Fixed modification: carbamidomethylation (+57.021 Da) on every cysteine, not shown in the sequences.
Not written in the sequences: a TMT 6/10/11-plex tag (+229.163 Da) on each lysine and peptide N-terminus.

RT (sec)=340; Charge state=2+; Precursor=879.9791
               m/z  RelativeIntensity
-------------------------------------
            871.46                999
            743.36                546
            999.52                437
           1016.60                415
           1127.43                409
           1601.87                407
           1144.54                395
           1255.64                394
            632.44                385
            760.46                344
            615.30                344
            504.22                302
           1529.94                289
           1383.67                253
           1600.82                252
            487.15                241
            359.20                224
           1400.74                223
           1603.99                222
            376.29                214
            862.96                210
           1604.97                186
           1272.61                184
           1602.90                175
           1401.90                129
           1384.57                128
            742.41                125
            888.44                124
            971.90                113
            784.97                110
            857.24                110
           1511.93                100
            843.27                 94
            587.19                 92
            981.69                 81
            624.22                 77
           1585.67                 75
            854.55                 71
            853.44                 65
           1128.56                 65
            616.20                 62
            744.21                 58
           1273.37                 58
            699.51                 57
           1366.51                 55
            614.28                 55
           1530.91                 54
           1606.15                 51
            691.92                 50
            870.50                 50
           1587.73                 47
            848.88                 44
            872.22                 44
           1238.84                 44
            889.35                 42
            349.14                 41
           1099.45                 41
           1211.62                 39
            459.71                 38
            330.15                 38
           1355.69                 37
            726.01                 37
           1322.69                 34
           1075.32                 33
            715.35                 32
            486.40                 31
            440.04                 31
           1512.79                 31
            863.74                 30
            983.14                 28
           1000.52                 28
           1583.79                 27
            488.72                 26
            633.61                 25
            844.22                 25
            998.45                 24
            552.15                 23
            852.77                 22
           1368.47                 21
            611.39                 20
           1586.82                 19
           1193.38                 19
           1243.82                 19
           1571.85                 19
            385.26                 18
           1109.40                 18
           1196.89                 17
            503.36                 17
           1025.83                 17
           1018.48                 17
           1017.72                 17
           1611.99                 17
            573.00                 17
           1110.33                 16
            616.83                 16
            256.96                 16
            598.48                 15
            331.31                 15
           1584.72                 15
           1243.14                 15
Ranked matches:
1. EQQQQQQQQK - 0.99
Mods: only the fixed ones
Theoretical neutral mass: 1757.9426 Da
Error: +0.6 ppm
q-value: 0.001
Protein match: ATP-binding cassette sub-family F member 1 (Abcf1, Q6P542)
Stretches of unproven order: none
Assigned peaks: 743.36 (b4), 999.52 (b6), 1016.60 (y6), 1127.43 (b7), 1144.54 (y7), 1255.64 (b8), 632.44 (y3), 760.46 (y4), 615.30 (b3), 504.22 (y2), 1383.67 (b9), 487.15 (b2), 359.20 (b1), 1400.74 (y9), 376.29 (y1), 1272.61 (y8), 1401.90 (y9 13C), 1384.57 (b9 13C), 742.41 (y4-H2O), 888.44 (y5), 587.19 (a3), 854.55 (b5-NH3), 853.44 (b5-H2O), 1128.56 (b7 13C), 616.20 (b3 13C), 744.21 (b4 13C), 614.28 (y3-H2O), 870.50 (y5-H2O), 889.35 (y5 13C), 1355.69 (a9), 715.35 (a4), 486.40 (y2-H2O), 1000.52 (b6 13C), 633.61 (y3 13C), 1017.72 (y6 13C)

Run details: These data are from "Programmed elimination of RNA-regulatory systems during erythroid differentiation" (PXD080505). Species listed for the study: Homo sapiens and Mus musculus. Sorted reticulocytes lysed in urea, reduced/alkylated, chloroform-methanol precipitated, Trypsin/LysC digested, TMT labeled, pooled, basic pH reversed-phase fractionated (12 fractions), nanoLC on Accucore C18, Orbitrap Lumos/Ascend with FAIMS in SPS-MS3 mode. Sample conditions: material: sorted blood reticulocytes; method: TMT multiplexed, SPS-MS3 with FAIMS; fraction: BPRP fraction 07. Digestion protease: trypsin. The experiment used CID for fragmentation. Fragment tolerance: 0.5 m/z.